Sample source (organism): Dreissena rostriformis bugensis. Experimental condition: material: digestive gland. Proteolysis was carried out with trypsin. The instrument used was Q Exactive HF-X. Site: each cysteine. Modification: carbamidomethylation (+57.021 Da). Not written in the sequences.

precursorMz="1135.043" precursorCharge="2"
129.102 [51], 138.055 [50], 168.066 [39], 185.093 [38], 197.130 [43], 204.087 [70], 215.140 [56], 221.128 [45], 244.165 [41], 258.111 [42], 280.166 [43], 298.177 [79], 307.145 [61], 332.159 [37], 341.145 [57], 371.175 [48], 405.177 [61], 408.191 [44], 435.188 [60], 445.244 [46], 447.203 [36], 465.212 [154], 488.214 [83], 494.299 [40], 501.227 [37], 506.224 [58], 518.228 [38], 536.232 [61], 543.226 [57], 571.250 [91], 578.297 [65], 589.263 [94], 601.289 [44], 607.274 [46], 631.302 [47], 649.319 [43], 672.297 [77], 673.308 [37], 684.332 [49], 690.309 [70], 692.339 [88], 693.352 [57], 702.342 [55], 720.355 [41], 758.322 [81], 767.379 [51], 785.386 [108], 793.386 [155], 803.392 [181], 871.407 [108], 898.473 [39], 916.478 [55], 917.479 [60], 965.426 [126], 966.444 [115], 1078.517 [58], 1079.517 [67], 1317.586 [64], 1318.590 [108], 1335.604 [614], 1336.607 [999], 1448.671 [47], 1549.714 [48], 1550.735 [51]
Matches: unassigned
Neutral mass: 2268.071 Da